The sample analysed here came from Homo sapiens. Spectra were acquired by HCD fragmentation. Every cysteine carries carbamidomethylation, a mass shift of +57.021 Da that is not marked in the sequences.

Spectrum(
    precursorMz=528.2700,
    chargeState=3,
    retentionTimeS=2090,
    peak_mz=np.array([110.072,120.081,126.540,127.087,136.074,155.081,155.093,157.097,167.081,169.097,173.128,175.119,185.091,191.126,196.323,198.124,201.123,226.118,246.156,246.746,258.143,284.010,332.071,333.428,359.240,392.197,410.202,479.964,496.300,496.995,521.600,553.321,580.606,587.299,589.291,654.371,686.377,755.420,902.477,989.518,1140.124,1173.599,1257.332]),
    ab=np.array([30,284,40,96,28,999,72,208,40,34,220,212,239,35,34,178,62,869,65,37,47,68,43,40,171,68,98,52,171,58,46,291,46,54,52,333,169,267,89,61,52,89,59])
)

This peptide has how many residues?
Peptide length = 16 residues.

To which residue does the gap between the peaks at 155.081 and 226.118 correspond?
The gap is 71.037, which matches alanine (A), residue mass 71.037.

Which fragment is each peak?
175.119 y1+, 246.156 y2+, 359.240 y3+, 496.300 y4+, 553.321 y5+, 654.371 y6+, 755.420 y7+, 902.477 y8+, 989.518 y9+, 1173.599 y11+, 587.299 y11++, 155.081 b2+, 226.118 b3+, 410.202 b5+, 392.197 b5-H2O+, 127.087 a2+, 198.124 a3+, 157.097 internal-PS-CO, 167.081 internal-PS-H2O, 169.097 internal-AP, 185.091 internal-PS, 110.072 immonium H, 120.081 immonium F

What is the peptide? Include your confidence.
PGAPSPSSFTTGHLAR [99%]

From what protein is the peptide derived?
Ras and Rab interactor 1 (RIN1, Q13671), residues 12 to 27.

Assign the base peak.
Peak m/z 155.081 -> b2+: the first 2 residues (PG), charge 1+.

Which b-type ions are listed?
b2, b3 and b5.